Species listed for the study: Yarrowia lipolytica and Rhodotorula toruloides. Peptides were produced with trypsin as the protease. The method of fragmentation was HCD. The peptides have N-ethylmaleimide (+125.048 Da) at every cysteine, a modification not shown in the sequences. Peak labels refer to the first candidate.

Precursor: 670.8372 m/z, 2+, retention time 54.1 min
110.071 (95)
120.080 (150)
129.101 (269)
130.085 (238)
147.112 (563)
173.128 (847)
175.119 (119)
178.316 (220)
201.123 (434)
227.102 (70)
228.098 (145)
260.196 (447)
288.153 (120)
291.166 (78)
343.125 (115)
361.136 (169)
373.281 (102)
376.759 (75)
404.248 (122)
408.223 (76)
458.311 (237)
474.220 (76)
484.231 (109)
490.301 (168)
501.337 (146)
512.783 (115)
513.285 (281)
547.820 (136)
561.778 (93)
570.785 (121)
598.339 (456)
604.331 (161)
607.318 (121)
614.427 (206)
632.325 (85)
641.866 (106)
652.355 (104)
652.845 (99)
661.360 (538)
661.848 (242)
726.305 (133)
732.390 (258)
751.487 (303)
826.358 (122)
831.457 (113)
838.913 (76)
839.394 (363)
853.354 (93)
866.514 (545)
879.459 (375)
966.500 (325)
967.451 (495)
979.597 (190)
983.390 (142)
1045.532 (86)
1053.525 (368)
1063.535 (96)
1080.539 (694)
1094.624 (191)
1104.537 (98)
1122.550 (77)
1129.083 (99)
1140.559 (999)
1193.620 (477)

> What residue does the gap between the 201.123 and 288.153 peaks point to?
The distance between the peaks is 87.030, which fits the residue mass of serine (S), 87.032.

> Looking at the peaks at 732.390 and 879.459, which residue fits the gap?
Gap of 147.069 observed, consistent with residue mass 147.068 for phenylalanine (F).

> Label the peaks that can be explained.
147.112,y1 +K
291.166,y3 +GS
404.248,y4 +L
604.331,y6 +AE
732.390,y7 +Q
879.459,y8 +F
966.500,y9 +S
1053.525,y10 +S
1140.559,y11 +S
570.785,y11(2+)
201.123,b2 +SL
288.153,b3 +S
129.101,y1-H2O
130.085,y1-NH3
1122.550,y11-H2O
561.778,y11-H2O(2+)
173.128,a2
120.080,imm. F

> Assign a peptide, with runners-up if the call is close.
SLSSSFQAELGSK
Reliability: 99%

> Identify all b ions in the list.
b2 and b3.

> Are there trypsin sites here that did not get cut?
No missed cleavages.

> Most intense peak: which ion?
m/z 1140.559 is due to y11, that is, the last 11 residues (SSSFQAELGSK), charge 1+.

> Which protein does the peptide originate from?
HTH APSES-type domain-containing protein (AAT19DRAFT_16372, A0A2T0A356, Rhodotorula toruloides), residues 495 to 507; number of other genes with the same peptide: 2.